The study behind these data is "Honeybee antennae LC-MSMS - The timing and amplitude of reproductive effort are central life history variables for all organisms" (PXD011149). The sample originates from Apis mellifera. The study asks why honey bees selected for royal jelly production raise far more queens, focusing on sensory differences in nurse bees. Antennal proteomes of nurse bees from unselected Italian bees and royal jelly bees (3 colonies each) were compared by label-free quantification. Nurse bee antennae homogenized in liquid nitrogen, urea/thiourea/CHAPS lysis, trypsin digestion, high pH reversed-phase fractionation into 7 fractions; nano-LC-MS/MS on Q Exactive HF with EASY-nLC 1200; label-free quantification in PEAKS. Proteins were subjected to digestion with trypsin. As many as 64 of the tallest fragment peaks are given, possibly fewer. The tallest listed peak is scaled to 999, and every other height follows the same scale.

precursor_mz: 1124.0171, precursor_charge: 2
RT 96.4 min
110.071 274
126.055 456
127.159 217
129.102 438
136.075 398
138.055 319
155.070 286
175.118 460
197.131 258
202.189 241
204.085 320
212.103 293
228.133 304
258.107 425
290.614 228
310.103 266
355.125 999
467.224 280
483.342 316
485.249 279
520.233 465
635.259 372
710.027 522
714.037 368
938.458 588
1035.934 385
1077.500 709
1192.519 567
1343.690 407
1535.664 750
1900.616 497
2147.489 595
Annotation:
y(1) 175.12
y(4) 520.23
y(5) 635.26
y(9) 1077.50
y(10) 1192.52
y(13) 1535.66
b(2) 258.11
b(3)-NH3 355.13
b(4)-H2O 467.22
NL internal 228.13
Hits:
  QENLNLDDIDSLLEDESER (prob. 90%)
Monoisotopic mass: 2246.0186 Da
Precursor mass error: +0.5 ppm
Source protein: OBP3 (Obp3, Q1W647)
Position in protein: 30-48
Taxon: Apis mellifera
Precursor neutral mass: 2246.020 Da